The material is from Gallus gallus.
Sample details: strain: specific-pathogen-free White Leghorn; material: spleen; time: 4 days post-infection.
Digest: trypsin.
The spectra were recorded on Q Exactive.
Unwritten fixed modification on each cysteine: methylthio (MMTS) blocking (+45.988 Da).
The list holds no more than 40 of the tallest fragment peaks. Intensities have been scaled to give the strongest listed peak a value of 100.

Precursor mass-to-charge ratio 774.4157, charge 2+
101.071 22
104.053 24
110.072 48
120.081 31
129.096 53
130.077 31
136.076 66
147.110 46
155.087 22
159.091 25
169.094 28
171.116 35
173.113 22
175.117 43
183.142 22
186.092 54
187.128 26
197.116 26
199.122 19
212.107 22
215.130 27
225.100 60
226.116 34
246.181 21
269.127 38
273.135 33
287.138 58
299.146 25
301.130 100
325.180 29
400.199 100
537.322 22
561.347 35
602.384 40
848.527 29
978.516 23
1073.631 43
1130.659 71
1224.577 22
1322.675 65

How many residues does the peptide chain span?
The peptide is 15 residues long.

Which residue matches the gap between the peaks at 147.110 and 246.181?
Gap 99.071: valine (V), residue mass 99.068.

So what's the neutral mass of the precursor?
Neutral mass = 2 × (m/z − 1.00728) = 1546.817 Da.

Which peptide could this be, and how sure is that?
1) ANTMGPQFVSGVIVK (prob. 99%)

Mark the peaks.
101.071 imm(Q), 104.053 imm(M), 120.081 imm(F), 147.110 y1+, 246.181 y2+, 269.127 b3-H2O+, 287.138 b3+, 537.322 y10++, 602.384 y6+, 848.527 y8+, 1073.631 y10+, 1130.659 y11+

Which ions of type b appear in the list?
b3.

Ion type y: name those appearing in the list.
y1, y2, y6, y8, y10 and y11.